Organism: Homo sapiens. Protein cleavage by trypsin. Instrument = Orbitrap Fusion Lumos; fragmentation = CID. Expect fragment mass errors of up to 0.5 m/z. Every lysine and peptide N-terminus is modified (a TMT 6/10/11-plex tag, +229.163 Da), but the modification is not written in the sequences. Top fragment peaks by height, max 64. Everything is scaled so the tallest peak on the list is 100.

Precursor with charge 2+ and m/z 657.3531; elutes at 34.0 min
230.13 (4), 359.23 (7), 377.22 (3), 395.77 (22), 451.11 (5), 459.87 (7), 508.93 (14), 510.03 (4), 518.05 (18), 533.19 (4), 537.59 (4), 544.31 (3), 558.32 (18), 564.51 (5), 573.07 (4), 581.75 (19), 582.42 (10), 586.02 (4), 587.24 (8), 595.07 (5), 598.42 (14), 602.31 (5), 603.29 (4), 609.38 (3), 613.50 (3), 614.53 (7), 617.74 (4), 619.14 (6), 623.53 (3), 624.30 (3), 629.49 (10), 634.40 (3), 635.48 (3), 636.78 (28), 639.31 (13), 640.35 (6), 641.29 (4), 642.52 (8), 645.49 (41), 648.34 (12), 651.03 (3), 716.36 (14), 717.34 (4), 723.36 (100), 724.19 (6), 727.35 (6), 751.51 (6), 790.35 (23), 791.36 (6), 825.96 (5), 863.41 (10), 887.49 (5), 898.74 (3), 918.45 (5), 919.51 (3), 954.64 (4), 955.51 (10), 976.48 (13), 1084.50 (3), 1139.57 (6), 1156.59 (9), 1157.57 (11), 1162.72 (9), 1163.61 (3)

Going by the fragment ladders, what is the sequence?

The 2+ precursor at m/z 657.3531 corresponds to a neutral mass of 1312.692 Da.

Start at 19.018 (water plus a proton) and follow the y series from the C-terminus:
y ion 598.42: +579.40 = a stretch that the mass alone does not identify
y ion 727.35: +128.93 = E
y ion 955.51: +228.16 = a mass that would fit D + L/I, or E + V, or M + P, or N + N
How far from the last y ion to MH+? 358.19 = E with the terminal +229.16

Starting from a proton (1.007), the b series reads from the N-terminus:
b1 359.23: +358.22 = E with the terminal +229.16
b3 587.24: +228.01 = a mass that would fit D + L/I, or E + V, or M + P, or N + N
b4 716.36: +129.12 = E
b5 863.41: +147.05 = F
b6 976.48: +113.07 = L/I
b7 1139.57: +163.09 = Y
Last b ion to whole peptide (MH+, less water): 156.12 = R

Sequence with mass gaps: E<228.01>EFLYR. Read L as L or I.

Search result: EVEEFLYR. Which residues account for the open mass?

Gap 228.01 -> VE (228.111)
Total: 1312.687 Da calculated, 1312.692 Da from the precursor.

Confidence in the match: 0.99
What each peak is: b1 = 359.23 | b3 = 587.24 | y4 = 598.42 | prec-H2O(2+) = 648.34 | b4 = 716.36 | b4+i = 717.34 | y5 = 727.35 | b5 = 863.41 | y7 = 955.51 | b6 = 976.48 | b7 = 1139.57